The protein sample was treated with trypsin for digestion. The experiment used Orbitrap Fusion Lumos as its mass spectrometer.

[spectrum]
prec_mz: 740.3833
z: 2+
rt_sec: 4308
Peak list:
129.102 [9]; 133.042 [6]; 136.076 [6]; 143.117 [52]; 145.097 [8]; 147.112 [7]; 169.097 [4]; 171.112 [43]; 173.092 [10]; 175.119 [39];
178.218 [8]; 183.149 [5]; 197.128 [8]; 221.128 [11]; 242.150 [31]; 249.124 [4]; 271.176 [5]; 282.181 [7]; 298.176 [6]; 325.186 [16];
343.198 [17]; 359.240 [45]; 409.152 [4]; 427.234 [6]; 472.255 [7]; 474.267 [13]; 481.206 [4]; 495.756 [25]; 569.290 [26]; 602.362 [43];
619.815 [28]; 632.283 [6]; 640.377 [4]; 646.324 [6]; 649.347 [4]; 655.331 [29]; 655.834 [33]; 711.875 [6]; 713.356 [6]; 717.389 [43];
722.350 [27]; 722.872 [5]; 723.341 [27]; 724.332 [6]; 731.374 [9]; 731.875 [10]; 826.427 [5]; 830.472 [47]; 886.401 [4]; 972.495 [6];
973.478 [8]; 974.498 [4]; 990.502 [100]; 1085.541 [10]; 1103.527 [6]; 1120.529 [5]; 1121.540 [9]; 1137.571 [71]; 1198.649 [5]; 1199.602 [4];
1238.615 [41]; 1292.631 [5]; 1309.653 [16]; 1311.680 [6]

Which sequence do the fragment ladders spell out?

The precursor ion (m/z 740.3833, charge 2+) has a neutral mass of 1478.752 Da.

y-ion ladder, read starting at the C-terminus, from H2O plus a proton (19.018):
y1 175.119: +156.101 = R
y3 359.240: +184.121 = possibly A + L/I (order not shown)
y4 474.267: +115.027 = D
y5 602.362: +128.095 = K
y6 717.389: +115.027 = D
y7 830.472: +113.083 = L/I
y8 990.502: +160.030 = C(+57.02)
y9 1137.571: +147.069 = F
y10 1238.615: +101.044 = T
y11 1309.653: +71.038 = A
From the final y ion to the whole peptide (MH+): 170.11 = possibly A + V, or G + L/I (order not shown)

The b ions, taken from the N-terminus, build up from a proton (1.007):
b2 171.112: +170.105 = possibly A + V, or G + L/I (order not shown)
b3 242.150: +71.038 = A
b4 343.198: +101.048 = T

Partial sequence: (170.105 Da)ATFC[Carbamidomethyl]LDKD(184.121 Da)R. L is written for L/I.

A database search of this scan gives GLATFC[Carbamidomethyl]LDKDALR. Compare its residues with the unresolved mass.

170.105: GL, 170.106 by calculation
184.121: AL, 184.121 by calculation
The whole peptide comes to 1478.755 Da, against 1478.752 measured.

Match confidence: 0.99
Annotation:
  175.119 y_1
  359.240 y_3
  474.267 y_4
  602.362 y_5
  717.389 y_6
  830.472 y_7
  990.502 y_8
  495.756 y_8++
  1137.571 y_9
  569.290 y_9++
  1238.615 y_10
  619.815 y_10++
  1309.653 y_11
  655.331 y_11++
  711.875 y_12++
  171.112 b_2
  242.150 b_3
  343.198 b_4
  271.176 y_2-NH3
  972.495 y_8-H2O
  973.478 y_8-NH3
  1292.631 y_11-NH3
  646.324 y_11-H2O++
  325.186 b_4-H2O
  472.255 b_5-H2O
  632.283 b_6-H2O
  1103.527 b_10-H2O
  143.117 a_2
  731.374 precursor-H2O++
  731.875 precursor-NH3++
  145.097 internal AT-CO
  173.092 internal AT
  221.128 internal TF-CO
  249.124 internal TF
  409.152 internal TFC[Carbamidomethyl]
  133.042 imm C(cam)
  655.834 y_11++ isotope